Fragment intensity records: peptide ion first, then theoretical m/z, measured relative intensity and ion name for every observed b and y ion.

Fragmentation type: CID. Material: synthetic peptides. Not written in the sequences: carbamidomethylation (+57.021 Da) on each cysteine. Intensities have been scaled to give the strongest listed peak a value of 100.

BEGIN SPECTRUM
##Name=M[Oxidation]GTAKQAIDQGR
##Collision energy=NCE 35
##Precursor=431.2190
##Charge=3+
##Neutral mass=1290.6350
No.	Ion m/z	rel. int.	Annotation
1	175.119	2	y1
2	180.603	1	y3^2
3	205.064	16	b2
4	232.140	6	y2
5	238.117	6	y4^2
6	294.659	14	y5^2
7	306.112	4	b3
8	317.155	2	b6^2
9	330.177	5	y6^2
10	352.673	21	b7^2
11	360.199	22	y3
12	377.149	6	b4
13	394.206	13	y7^2
14	409.215	24	b8^2
15	458.254	14	y8^2
16	466.729	9	b9^2
17	475.226	100	y4
18	493.773	17	y9^2
19	505.244	6	b5
20	530.758	3	b10^2
21	544.296	15	y10^2
22	559.269	2	b11^2
23	572.807	20	y11^2
24	588.310	20	y5
25	633.302	3	b6
26	659.347	7	y6
27	704.340	24	b7
28	787.406	1	y7
29	817.424	3	b8
30	915.501	1	y8
31	932.451	1	b9
END SPECTRUM

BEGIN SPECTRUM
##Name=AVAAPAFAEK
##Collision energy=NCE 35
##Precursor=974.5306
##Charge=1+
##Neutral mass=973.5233
No.	Ion m/z	rel. int.	Annotation
1	276.155	1	y2
2	313.187	1	b4
3	347.193	3	y3
4	410.240	2	b5
5	481.277	2	b6
6	494.261	12	y4
7	565.298	2	y5
8	628.345	14	b7
9	662.351	100	y6
10	699.382	11	b8
11	733.388	25	y7
12	804.425	26	y8
13	828.425	11	b9
14	903.493	1	y9
END SPECTRUM

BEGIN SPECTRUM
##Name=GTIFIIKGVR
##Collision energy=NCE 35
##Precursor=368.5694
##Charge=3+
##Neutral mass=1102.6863
No.	Ion m/z	rel. int.	Annotation
1	159.076	9	b2
2	166.108	1	y3^2
3	175.119	3	y1
4	230.156	1	y4^2
5	272.160	1	b3
6	274.187	43	y2
7	286.698	2	y5^2
8	331.209	4	y3
9	343.240	3	y6^2
10	387.250	2	b7^2
11	416.774	22	y7^2
12	419.229	1	b4
13	459.304	1	y4
14	465.295	1	b9^2
15	473.316	100	y8^2
16	532.313	1	b5
17	572.388	1	y5
18	645.397	1	b6
19	685.472	1	y6
20	832.540	1	y7
END SPECTRUM

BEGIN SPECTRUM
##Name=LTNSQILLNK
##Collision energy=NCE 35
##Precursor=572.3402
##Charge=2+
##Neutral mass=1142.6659
No.	Ion m/z	rel. int.	Annotation
1	215.139	24	b2
2	261.156	49	y2
3	300.708	1	y5^2
4	329.182	6	b3
5	364.737	1	y6^2
6	374.240	71	y3
7	408.253	2	y7^2
8	416.214	9	b4
9	465.274	25	y8^2
10	487.324	67	y4
11	515.798	24	y9^2
12	544.273	37	b5
13	600.408	37	y5
14	657.357	28	b6
15	728.466	21	y6
16	770.441	28	b7
17	815.499	35	y7
18	883.525	54	b8
19	929.541	100	y8
20	997.568	12	b9
21	1030.589	7	y9
END SPECTRUM